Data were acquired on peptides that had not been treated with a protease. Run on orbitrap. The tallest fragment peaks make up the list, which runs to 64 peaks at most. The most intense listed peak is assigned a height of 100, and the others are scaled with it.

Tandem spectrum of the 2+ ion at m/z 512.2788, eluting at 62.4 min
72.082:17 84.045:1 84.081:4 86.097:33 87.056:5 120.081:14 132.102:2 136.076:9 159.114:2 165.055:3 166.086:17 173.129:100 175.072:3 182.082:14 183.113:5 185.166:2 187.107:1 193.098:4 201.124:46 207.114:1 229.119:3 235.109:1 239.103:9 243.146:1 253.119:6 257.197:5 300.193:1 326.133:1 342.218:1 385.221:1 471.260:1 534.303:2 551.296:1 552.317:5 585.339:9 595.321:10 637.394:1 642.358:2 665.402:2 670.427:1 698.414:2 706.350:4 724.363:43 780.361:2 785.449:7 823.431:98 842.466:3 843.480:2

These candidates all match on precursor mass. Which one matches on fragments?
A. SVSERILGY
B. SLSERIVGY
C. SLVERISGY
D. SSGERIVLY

SLVERISGY (C).

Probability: 99%
Fragment annotation:
  182.082 y1
  239.103 y2
  326.133 y3
  595.321 y5
  724.363 y6
  823.431 y7
  201.124 b2
  300.193 b3
  585.339 b5
  698.414 b6
  785.449 b7
  842.466 b8
  706.350 y6-H2O
  183.113 b2-H2O
  173.129 a2
  670.427 a6
  229.119 internal-VE
  385.221 internal-VER
  72.082 immonium V
  84.045 immonium E-H2O
  86.097 immonium L/I
  136.076 immonium Y